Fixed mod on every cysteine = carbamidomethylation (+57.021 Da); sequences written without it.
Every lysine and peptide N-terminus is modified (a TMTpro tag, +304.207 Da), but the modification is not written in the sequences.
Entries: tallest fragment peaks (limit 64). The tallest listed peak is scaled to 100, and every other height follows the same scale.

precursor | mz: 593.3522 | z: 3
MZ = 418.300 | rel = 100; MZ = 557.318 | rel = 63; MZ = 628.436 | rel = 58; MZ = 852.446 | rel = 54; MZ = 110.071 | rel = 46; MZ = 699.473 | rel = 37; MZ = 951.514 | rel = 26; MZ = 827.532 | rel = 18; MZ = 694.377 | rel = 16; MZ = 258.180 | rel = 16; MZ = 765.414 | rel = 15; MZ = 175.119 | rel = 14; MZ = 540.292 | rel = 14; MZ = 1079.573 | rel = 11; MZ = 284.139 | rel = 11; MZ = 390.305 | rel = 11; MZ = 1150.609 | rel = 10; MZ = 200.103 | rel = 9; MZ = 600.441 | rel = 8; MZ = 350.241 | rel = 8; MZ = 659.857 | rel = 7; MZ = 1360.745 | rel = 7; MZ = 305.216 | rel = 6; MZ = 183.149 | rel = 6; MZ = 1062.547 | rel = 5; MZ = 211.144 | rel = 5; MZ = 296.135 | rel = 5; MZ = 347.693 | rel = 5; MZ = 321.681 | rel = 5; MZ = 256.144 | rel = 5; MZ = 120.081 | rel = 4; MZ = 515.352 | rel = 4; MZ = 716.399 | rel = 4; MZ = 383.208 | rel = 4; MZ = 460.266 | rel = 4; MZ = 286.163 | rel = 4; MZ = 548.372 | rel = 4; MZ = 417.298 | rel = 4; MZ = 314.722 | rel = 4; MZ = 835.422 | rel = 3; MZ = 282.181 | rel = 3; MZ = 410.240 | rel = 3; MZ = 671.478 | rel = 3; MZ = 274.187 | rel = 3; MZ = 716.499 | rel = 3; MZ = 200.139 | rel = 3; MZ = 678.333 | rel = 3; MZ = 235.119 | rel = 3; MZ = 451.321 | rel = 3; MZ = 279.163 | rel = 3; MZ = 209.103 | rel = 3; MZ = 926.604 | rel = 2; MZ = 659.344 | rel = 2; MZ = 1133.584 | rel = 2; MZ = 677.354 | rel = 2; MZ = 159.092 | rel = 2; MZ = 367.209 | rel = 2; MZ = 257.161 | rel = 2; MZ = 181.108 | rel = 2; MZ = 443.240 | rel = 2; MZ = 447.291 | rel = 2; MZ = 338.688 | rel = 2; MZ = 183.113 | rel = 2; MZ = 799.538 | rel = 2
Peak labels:
175.119: y1
274.187: y2
460.266: y3
557.318: y4
279.163: y4^2+
694.377: y5
347.693: y5^2+
765.414: y6
383.208: y6^2+
852.446: y7
951.514: y8
1079.573: y9
540.292: y9^2+
1150.609: y10
1360.745: y12
418.300: b1
515.352: b2
628.436: b3
699.473: b4
827.532: b5
926.604: b6
257.161: y2-17
443.240: y3-17
677.354: y5-17
835.422: y7-17
1062.547: y9-17
1133.584: y10-17
390.305: a1
600.441: a3
671.478: a4
799.538: a5
181.108: internal-AH-28
183.149: internal-PL-28
200.103: internal-AQ
209.103: internal-AH
211.144: internal-PL
235.119: internal-HP
256.144: internal-PW-28
282.181: internal-PLA
284.139: internal-PW
296.135: internal-SAH
410.240: internal-PLAQ
110.071: immonium H
159.092: immonium W
305.216: tag ion
Best match: LPLAQVSAHPWVR [confident, 99%]
Modifications: only the fixed ones
Monoisotopic mass: 1777.0324 Da
Mass error: +1.4 ppm
Explained intensity: 88%
Cleavages seen: 12 of 12
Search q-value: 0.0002
Measured neutral mass: 1777.035 Da
Order not fixed by the main ion series: none

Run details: The sample derives from Homo sapiens. Recorded for this sample: material: cells. Digestion was done with trypsin. Fragmentation technique: HCD.